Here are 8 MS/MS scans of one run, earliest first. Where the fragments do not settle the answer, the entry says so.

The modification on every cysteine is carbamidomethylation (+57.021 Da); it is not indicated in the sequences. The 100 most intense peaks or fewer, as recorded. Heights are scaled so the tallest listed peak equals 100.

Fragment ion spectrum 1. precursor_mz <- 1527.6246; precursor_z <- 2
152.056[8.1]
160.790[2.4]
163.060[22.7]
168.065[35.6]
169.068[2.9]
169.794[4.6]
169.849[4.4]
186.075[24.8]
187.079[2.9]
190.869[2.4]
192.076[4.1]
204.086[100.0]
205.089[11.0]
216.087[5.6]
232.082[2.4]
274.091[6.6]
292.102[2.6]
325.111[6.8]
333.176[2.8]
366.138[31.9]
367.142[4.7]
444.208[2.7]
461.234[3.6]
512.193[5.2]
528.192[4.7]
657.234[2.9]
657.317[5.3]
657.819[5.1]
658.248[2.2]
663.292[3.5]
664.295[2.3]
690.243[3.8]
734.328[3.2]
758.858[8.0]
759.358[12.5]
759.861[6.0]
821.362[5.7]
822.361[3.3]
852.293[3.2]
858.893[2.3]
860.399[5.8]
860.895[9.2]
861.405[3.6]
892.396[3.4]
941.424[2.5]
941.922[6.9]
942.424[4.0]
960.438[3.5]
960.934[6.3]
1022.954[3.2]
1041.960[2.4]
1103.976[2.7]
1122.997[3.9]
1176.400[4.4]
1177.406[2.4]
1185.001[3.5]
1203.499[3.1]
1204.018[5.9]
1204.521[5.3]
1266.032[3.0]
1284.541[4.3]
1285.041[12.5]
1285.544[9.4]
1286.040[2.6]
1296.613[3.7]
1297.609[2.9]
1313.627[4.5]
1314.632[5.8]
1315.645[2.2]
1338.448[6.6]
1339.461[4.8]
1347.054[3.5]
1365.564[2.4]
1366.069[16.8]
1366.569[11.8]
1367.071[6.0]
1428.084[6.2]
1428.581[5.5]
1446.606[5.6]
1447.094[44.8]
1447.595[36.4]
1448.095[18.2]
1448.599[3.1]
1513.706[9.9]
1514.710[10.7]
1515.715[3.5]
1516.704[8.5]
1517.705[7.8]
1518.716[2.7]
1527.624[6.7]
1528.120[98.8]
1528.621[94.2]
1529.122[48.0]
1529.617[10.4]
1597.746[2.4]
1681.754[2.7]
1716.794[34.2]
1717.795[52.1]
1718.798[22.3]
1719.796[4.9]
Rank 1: AEPPLNASASDQGEK with an N-glycan of about 1541 Da, composition not settled (confidence 0.90)
Explained peaks: 168.065 ox HexNAc-2H2O, 169.068 ox HexNAc-2H2O+i, 186.075 ox HexNAc-H2O, 187.079 ox HexNAc-H2O+i, 204.086 ox HexNAc, 205.089 ox HexNAc+i, 333.176 y3, 366.138 ox HexHexNAc, 367.142 ox HexHexNAc+i, 444.208 y4-NH3, 461.234 y4, 528.192 ox Hex2HexNAc, 657.317 y13^2, 657.819 y13^2+i, 663.292 y6, 664.295 y6+i, 734.328 y7, 821.362 y8, 822.361 y8+i, 858.893 Y1^2, 892.396 y9, 960.438 Y2^2, 960.934 Y2^2+i, 1296.613 y13-NH3, 1297.609 y13-NH3+i, 1313.627 y13, 1314.632 y13+i, 1315.645 y13+2i, 1513.706 Y0, 1514.710 Y0+i, 1515.715 Y0+2i, 1527.624 parent^2, 1716.794 Y1, 1717.795 Y1+i, 1718.798 Y1+2i, 1719.796 Y1+3i

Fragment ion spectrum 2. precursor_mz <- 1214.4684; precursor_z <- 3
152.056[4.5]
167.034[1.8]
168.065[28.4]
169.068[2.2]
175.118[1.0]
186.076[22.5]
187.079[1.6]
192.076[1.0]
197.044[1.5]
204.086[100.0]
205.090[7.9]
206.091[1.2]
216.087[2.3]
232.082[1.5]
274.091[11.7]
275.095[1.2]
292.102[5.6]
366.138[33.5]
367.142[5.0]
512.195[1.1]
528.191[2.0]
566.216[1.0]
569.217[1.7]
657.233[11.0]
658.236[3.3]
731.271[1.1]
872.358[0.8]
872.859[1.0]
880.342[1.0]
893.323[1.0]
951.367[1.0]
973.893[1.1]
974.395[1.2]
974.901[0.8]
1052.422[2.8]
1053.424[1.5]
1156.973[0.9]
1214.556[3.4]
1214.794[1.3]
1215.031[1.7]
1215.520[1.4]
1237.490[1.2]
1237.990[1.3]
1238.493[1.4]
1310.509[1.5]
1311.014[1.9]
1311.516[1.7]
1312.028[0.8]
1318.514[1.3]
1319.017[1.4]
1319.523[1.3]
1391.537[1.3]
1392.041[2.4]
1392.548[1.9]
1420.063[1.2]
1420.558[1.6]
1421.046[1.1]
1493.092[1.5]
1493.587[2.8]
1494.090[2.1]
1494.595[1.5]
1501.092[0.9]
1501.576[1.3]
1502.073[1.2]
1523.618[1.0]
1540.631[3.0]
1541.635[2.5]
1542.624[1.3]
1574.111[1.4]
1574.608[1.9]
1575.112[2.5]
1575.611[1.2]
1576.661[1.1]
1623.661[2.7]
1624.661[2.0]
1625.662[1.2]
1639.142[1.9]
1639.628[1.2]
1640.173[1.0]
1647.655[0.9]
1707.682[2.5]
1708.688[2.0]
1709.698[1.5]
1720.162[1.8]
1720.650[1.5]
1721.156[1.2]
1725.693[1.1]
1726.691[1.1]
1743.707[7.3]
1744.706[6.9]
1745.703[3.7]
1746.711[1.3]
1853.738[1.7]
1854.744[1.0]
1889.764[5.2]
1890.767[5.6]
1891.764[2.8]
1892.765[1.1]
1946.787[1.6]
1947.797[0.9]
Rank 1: none found

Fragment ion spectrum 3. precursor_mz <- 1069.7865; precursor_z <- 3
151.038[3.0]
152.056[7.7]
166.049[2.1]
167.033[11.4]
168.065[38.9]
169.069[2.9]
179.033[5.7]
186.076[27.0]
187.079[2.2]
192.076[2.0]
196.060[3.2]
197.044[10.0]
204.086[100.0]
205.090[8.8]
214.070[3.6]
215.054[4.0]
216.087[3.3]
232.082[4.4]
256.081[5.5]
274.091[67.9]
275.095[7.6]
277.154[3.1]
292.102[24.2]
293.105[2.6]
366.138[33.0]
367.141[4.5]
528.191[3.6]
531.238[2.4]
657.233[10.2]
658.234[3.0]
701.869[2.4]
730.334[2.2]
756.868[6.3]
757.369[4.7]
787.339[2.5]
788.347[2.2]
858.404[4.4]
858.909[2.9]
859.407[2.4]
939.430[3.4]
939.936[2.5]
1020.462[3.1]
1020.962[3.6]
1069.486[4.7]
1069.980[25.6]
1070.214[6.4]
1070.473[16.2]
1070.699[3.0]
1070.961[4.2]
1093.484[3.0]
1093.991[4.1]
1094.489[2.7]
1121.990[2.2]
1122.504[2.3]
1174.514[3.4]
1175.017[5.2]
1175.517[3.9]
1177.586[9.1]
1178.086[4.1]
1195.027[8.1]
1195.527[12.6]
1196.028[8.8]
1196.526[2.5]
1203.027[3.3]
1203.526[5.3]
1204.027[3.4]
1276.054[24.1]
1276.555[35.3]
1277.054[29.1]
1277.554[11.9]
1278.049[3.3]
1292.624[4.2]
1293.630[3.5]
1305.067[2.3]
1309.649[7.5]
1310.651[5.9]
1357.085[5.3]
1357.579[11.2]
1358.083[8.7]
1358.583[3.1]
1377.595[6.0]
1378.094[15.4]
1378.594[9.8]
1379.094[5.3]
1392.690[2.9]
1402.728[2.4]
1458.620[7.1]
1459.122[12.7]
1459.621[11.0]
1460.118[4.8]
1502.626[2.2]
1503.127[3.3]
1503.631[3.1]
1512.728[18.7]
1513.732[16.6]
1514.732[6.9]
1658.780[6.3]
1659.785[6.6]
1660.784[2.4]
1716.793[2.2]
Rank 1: YLYLASN(+1897.68)HSNK (confidence 0.90)
Explained peaks: 168.065 ox HexNAc-2H2O, 169.069 ox HexNAc-2H2O+i, 186.076 ox HexNAc-H2O, 187.079 ox HexNAc-H2O+i, 204.086 ox HexNAc, 205.090 ox HexNAc+i, 274.091 ox NeuAc-H2O, 275.095 ox NeuAc-H2O+i, 277.154 b2, 292.102 ox NeuAc, 293.105 ox NeuAc+i, 366.138 ox HexHexNAc, 367.141 ox HexHexNAc+i, 528.191 ox Hex2HexNAc, 657.233 ox HexHexNAcNeuAc, 658.234 ox HexHexNAcNeuAc+i, 756.868 Y1^2, 757.369 Y1^2+i, 858.404 Y2^2, 858.909 Y2^2+i, 859.407 Y2^2+2i, 939.430 Y3^2, 939.936 Y3^2+i, 1020.462 Y4^2, 1020.962 Y4^2+i, 1309.649 Y0, 1310.651 Y0+i, 1512.728 Y1, 1513.732 Y1+i, 1514.732 Y1+2i, 1658.780 Y1+Fuc, 1659.785 Y1+Fuc+i, 1660.784 Y1+Fuc+2i

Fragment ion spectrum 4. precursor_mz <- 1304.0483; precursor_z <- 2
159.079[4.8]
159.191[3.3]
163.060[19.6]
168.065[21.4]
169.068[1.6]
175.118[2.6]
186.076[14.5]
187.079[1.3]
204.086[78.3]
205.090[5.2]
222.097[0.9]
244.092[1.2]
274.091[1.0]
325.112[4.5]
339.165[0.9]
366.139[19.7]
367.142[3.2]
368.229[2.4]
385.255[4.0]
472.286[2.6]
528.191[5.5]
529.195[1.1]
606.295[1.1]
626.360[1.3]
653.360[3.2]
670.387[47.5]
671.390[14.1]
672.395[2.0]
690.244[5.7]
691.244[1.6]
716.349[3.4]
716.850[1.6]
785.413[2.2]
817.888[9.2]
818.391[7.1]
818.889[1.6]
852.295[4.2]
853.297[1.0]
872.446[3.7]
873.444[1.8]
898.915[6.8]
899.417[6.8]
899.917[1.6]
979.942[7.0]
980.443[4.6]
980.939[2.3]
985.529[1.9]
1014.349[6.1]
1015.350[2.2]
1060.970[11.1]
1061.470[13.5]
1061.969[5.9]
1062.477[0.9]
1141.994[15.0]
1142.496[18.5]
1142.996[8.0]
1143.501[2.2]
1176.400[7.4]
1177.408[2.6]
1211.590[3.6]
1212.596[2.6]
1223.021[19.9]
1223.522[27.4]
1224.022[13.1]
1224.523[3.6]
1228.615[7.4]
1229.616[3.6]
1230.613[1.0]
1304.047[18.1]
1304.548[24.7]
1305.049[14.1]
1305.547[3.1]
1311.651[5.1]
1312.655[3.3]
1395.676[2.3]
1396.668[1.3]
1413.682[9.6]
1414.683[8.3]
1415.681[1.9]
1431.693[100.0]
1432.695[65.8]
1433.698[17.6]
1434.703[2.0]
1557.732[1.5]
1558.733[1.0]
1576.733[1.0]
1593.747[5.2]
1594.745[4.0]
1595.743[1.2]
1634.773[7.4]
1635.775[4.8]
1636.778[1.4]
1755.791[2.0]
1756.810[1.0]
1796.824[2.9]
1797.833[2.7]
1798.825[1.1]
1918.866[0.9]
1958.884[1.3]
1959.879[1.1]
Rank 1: EN(+1378.48)ISDPTSPLR (confidence 0.90)
Explained peaks: 168.065 ox HexNAc-2H2O, 169.068 ox HexNAc-2H2O+i, 175.118 y1, 186.076 ox HexNAc-H2O, 187.079 ox HexNAc-H2O+i, 204.086 ox HexNAc, 205.090 ox HexNAc+i, 244.092 b2, 366.139 ox HexHexNAc, 367.142 ox HexHexNAc+i, 368.229 y3-NH3, 385.255 y3, 472.286 y4, 528.191 ox Hex2HexNAc, 529.195 ox Hex2HexNAc+i, 653.360 y6-NH3, 670.387 y6, 671.390 y6+i, 672.395 y6+2i, 716.349 Y1^2, 716.850 Y1^2+i, 785.413 y7, 817.888 Y2^2, 818.391 Y2^2+i, 818.889 Y2^2+2i, 872.446 y8, 873.444 y8+i, 898.915 Y3^2, 899.417 Y3^2+i, 899.917 Y3^2+2i, 979.942 Y4^2, 980.443 Y4^2+i, 980.939 Y4^2+2i, 985.529 y9, 1060.970 Y5^2, 1061.470 Y5^2+i, 1061.969 Y5^2+2i, 1062.477 Y5^2+3i, 1228.615 Y0, 1229.616 Y0+i, 1230.613 Y0+2i, 1304.047 parent^2, 1304.548 parent^2+i, 1305.049 parent^2+2i, 1305.547 parent^2+3i, 1431.693 Y1, 1432.695 Y1+i, 1433.698 Y1+2i, 1434.703 Y1+3i, 1634.773 Y2, 1635.775 Y2+i, 1636.778 Y2+2i, 1796.824 Y3, 1797.833 Y3+i, 1798.825 Y3+2i, 1958.884 Y4, 1959.879 Y4+i

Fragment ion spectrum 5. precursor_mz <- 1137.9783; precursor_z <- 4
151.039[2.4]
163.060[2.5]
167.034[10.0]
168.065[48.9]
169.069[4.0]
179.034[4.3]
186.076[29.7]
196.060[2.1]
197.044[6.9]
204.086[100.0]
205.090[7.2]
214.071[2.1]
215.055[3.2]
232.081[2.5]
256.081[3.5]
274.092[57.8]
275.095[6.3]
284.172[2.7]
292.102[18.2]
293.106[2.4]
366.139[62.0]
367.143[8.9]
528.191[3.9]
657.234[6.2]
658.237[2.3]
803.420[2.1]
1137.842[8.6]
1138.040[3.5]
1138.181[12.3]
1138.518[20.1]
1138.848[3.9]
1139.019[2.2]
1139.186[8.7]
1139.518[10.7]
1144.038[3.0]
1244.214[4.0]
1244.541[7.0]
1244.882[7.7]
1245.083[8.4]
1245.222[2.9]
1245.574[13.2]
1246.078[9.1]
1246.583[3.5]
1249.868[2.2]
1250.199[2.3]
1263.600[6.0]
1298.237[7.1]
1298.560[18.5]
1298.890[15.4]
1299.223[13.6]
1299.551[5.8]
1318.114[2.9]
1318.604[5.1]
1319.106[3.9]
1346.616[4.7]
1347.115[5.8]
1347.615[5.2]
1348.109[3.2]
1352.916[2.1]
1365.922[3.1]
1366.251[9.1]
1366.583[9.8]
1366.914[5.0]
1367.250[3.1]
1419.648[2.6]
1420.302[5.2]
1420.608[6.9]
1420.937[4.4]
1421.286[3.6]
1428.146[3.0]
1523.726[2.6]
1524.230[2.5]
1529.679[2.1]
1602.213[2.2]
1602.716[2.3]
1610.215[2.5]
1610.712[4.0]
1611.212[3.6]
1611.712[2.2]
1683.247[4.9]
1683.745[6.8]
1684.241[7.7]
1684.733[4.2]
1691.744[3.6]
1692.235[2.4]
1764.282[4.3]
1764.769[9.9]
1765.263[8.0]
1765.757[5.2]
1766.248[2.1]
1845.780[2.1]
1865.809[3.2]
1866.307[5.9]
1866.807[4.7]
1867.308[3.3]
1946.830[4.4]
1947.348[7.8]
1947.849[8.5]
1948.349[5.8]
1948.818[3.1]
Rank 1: CGLSQSQGN(+2262.81)LSHVDWFSVHK (confidence 0.90)
Explained peaks: 168.065 ox HexNAc-2H2O, 169.069 ox HexNAc-2H2O+i, 186.076 ox HexNAc-H2O, 204.086 ox HexNAc, 205.090 ox HexNAc+i, 274.092 ox NeuAc-H2O, 275.095 ox NeuAc-H2O+i, 284.172 y2, 292.102 ox NeuAc, 293.106 ox NeuAc+i, 366.139 ox HexHexNAc, 367.143 ox HexHexNAc+i, 528.191 ox Hex2HexNAc, 657.234 ox HexHexNAcNeuAc, 658.237 ox HexHexNAcNeuAc+i, 803.420 y6, 1245.083 Y1^2, 1245.574 Y1^2+i, 1246.078 Y1^2+2i, 1246.583 Y1^2+3i, 1318.114 Y1+Fuc^2, 1318.604 Y1+Fuc^2+i, 1319.106 Y1+Fuc^2+2i, 1346.616 Y2^2, 1347.115 Y2^2+i, 1347.615 Y2^2+2i, 1348.109 Y2^2+3i, 1419.648 Y2+Fuc^2

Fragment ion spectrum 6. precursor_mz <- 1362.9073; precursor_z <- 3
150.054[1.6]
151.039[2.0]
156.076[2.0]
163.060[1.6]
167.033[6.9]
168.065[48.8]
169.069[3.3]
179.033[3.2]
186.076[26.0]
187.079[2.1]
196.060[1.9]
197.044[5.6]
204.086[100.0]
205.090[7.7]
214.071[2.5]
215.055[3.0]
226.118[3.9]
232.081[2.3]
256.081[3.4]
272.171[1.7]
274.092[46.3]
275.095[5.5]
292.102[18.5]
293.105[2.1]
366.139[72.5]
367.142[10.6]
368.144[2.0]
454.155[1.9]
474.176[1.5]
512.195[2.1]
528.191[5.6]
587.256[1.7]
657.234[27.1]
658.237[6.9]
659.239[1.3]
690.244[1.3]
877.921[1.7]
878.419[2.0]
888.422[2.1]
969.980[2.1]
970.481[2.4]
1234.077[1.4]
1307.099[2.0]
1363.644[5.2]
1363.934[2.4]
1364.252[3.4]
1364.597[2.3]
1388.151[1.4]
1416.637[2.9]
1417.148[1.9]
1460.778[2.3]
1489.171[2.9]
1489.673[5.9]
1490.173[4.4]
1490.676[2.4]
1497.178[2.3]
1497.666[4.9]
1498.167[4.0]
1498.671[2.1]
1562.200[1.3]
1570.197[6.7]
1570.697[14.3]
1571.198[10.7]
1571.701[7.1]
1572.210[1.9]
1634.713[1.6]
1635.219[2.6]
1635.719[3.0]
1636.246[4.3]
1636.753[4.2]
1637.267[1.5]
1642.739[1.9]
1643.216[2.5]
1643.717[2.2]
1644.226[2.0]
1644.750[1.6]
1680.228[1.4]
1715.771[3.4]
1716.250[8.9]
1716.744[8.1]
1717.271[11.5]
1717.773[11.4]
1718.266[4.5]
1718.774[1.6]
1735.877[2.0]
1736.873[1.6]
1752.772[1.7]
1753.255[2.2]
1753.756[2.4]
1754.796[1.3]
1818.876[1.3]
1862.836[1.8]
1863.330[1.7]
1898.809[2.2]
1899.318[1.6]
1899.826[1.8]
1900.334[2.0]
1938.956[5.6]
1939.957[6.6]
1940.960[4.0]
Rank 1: ALPQPQN(+2350.83)VTSLLGCTH (confidence 0.90)
Explained peaks: 156.076 y1, 168.065 ox HexNAc-2H2O, 169.069 ox HexNAc-2H2O+i, 186.076 ox HexNAc-H2O, 187.079 ox HexNAc-H2O+i, 204.086 ox HexNAc, 205.090 ox HexNAc+i, 226.118 internal PQ, 274.092 ox NeuAc-H2O, 275.095 ox NeuAc-H2O+i, 292.102 ox NeuAc, 293.105 ox NeuAc+i, 366.139 ox HexHexNAc, 367.142 ox HexHexNAc+i, 368.144 ox HexHexNAc+2i, 474.176 y4, 512.195 ox HexHexNAcFuc, 528.191 ox Hex2HexNAc, 587.256 y5, 657.234 ox HexHexNAcNeuAc, 658.237 ox HexHexNAcNeuAc+i, 659.239 ox HexHexNAcNeuAc+2i, 888.422 y8, 969.980 Y1^2, 970.481 Y1^2+i, 1735.877 Y0, 1736.873 Y0+i, 1938.956 Y1, 1939.957 Y1+i, 1940.960 Y1+2i

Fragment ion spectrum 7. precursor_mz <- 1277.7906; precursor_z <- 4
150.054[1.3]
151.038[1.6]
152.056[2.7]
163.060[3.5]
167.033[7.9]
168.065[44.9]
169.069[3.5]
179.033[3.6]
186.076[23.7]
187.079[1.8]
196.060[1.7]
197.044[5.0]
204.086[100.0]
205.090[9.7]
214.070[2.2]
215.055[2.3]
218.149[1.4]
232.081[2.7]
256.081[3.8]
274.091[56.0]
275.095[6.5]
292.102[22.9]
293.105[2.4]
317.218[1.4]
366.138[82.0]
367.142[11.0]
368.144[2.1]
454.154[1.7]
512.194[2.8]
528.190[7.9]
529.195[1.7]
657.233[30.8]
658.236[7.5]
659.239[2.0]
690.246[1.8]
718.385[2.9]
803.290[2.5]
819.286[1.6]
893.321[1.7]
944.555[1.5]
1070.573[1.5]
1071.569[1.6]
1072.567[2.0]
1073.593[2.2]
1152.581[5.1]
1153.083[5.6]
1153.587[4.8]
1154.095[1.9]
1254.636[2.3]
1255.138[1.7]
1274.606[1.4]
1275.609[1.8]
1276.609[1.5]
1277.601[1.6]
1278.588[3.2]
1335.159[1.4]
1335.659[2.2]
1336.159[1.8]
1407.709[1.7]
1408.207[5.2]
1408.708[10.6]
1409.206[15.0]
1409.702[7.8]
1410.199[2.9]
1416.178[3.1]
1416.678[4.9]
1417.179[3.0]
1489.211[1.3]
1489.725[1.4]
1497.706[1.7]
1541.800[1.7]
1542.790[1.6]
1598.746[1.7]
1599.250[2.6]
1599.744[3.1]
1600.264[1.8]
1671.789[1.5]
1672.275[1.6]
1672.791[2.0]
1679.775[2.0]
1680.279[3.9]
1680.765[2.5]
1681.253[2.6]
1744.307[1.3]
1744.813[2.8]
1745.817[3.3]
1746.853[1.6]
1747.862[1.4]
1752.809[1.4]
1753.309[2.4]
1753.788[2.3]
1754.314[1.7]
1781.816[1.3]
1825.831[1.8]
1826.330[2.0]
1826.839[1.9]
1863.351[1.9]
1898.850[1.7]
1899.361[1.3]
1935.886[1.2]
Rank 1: VLSN(+3007.06)NSDANLELINTWVAK (confidence 0.90)
Explained peaks: 168.065 ox HexNAc-2H2O, 169.069 ox HexNAc-2H2O+i, 186.076 ox HexNAc-H2O, 187.079 ox HexNAc-H2O+i, 204.086 ox HexNAc, 205.090 ox HexNAc+i, 218.149 y2, 274.091 ox NeuAc-H2O, 275.095 ox NeuAc-H2O+i, 292.102 ox NeuAc, 293.105 ox NeuAc+i, 317.218 y3, 366.138 ox HexHexNAc, 367.142 ox HexHexNAc+i, 368.144 ox HexHexNAc+2i, 512.194 ox HexHexNAcFuc, 528.190 ox Hex2HexNAc, 529.195 ox Hex2HexNAc+i, 657.233 ox HexHexNAcNeuAc, 658.236 ox HexHexNAcNeuAc+i, 659.239 ox HexHexNAcNeuAc+2i, 718.385 y6, 944.555 y8, 1073.593 y9, 1152.581 Y1^2, 1153.083 Y1^2+i, 1153.587 Y1^2+2i, 1154.095 Y1^2+3i, 1335.159 Y3^2, 1335.659 Y3^2+i, 1336.159 Y3^2+2i, 1416.178 Y4^2, 1416.678 Y4^2+i, 1417.179 Y4^2+2i

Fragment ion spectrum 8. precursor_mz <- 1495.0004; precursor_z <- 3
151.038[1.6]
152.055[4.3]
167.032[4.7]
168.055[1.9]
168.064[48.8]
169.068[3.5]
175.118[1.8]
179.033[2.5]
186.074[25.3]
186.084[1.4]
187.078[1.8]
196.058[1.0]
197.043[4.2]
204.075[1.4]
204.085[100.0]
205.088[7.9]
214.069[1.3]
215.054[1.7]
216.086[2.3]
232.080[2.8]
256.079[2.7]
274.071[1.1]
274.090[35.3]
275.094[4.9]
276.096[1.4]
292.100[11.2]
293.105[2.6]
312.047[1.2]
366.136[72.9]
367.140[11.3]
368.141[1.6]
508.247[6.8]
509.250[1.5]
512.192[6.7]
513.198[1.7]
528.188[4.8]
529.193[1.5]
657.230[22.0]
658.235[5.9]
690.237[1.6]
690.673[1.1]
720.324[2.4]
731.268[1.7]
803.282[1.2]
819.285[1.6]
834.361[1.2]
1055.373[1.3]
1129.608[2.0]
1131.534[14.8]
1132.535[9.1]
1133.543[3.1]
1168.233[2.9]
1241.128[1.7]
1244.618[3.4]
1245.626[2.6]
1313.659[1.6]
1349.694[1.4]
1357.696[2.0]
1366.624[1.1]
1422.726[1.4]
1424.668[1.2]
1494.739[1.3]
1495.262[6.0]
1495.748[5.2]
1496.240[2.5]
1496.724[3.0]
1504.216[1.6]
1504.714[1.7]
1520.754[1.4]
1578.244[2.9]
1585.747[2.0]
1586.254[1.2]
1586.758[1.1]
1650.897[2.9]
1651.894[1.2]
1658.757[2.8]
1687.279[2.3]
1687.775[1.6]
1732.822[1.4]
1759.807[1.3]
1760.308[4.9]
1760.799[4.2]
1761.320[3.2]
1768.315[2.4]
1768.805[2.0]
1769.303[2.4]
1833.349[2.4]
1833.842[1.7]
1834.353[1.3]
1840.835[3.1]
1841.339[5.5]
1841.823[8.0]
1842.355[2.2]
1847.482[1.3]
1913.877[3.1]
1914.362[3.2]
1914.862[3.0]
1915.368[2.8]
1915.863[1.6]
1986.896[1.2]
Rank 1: LLNTTDVYLLPSLNPDGFER, glycosylated (about 2206 Da of glycan, composition uncertain) (confidence 0.90)
Explained peaks: 168.064 ox HexNAc-2H2O, 169.068 ox HexNAc-2H2O+i, 175.118 y1, 186.074 ox HexNAc-H2O, 187.078 ox HexNAc-H2O+i, 204.085 ox HexNAc, 205.088 ox HexNAc+i, 274.090 ox NeuAc-H2O, 275.094 ox NeuAc-H2O+i, 276.096 ox NeuAc-H2O+2i, 292.100 ox NeuAc, 293.105 ox NeuAc+i, 366.136 ox HexHexNAc, 367.140 ox HexHexNAc+i, 368.141 ox HexHexNAc+2i, 508.247 y4, 509.250 y4+i, 512.192 ox HexHexNAcFuc, 513.198 ox HexHexNAcFuc+i, 528.188 ox Hex2HexNAc, 529.193 ox Hex2HexNAc+i, 657.230 ox HexHexNAcNeuAc, 658.235 ox HexHexNAcNeuAc+i, 720.324 y6, 834.361 y7, 1129.608 b10-NH3, 1131.534 y10, 1132.535 y10+i, 1133.543 y10+2i, 1244.618 y11, 1245.626 y11+i, 1313.659 Y1+Fuc^2, 1357.696 y12, 1504.216 Y4^2, 1504.714 Y4^2+i, 1520.754 y13

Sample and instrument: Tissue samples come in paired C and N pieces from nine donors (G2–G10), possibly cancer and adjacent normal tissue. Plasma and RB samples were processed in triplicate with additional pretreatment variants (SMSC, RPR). Digestion of the proteins employed trypsin. Dissociation method: HCD.